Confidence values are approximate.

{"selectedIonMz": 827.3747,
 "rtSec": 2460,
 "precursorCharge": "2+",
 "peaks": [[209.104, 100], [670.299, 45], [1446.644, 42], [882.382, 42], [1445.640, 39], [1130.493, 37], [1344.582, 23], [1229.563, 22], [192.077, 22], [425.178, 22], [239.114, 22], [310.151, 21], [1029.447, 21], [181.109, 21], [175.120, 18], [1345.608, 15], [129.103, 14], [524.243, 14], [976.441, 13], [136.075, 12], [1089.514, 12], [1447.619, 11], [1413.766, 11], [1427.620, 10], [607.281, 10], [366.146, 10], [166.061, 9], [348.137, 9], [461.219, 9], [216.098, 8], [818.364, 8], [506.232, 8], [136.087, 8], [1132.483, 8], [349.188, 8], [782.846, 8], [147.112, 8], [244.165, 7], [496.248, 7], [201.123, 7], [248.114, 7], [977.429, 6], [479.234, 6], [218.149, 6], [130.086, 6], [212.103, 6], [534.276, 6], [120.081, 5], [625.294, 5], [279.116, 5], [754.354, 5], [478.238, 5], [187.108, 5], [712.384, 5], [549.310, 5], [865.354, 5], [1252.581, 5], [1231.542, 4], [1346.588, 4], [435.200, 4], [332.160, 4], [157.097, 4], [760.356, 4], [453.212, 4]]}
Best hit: AHTDVTFPDMSNYR
P(correct): 99%
Calculated monoisotopic mass: 1652.7253 Da
Mass error: +5.8 ppm
Matched intensity: 68%
Precursor neutral mass: 1652.735 Da
Marked peaks: imm. F (120.08); imm. Y (136.08); y1 (175.12); a2 (181.11); int VT (201.12); b2 (209.10); int HT (239.11); b3 (310.15); b4 (425.18); y3-NH3 (435.20); int HTDV (453.21); a5 (496.25); b5-H2O (506.23); b5 (524.24); b6-H2O (607.28); b6 (625.29); y5 (670.30); b7-H2O (754.35); y13-H2O++ (782.85); p-H2O++ (818.36); y7-NH3 (865.35); y7 (882.38); y8 (1029.45); y9 (1130.49); y10 (1229.56); y11 (1344.58); y12-H2O (1427.62); y12 (1445.64); y12 M+1 (1446.64)

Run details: The enzyme used for digestion was trypsin. Fragmentation was done with HCD.